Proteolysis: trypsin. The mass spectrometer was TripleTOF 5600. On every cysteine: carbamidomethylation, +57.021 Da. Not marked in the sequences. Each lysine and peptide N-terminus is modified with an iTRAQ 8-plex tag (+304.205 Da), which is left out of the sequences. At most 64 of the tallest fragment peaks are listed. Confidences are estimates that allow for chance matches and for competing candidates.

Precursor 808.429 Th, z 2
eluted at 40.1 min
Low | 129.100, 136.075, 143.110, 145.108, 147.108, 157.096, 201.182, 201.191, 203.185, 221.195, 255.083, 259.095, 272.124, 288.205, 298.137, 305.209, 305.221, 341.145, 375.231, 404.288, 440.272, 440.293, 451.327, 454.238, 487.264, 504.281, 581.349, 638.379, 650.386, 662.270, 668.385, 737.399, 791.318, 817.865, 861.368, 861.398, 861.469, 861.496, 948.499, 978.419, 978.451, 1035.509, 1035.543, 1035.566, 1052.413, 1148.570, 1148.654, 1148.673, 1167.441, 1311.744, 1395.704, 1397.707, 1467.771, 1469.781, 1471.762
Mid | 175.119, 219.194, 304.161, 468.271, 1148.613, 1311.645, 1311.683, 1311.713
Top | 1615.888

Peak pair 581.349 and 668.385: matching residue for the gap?
The spacing of 87.036 matches serine (S), whose residue mass is 87.032.

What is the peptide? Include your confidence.
YLSSPLFESIR, probability 0.99

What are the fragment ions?
  1615.888 precursor
  1148.613 y10
  468.271 b1
  175.119 y1
  375.231 y3
  581.349 b2
  440.272 a1
  1035.543 y9
  861.496 y7
  487.264 y4-17
  136.075 immonium Y
  948.499 y8
  305.209 intact tag
  504.281 y4
  668.385 b3
  650.386 b3-18
  737.399 b4-18
  272.124 SSP internal
  288.205 y2

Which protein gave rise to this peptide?
Tryptophan synthase beta chain-like PALP domain-containing protein (Ahy_A09g044331, A0A445BJV5), residues 428 to 438; number of other genes with the same peptide: 1.

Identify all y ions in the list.
y1, y2, y3, y4, y7, y8, y9 and y10.

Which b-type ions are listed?
b1, b2 and b3.

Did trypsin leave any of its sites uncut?
Zero missed sites.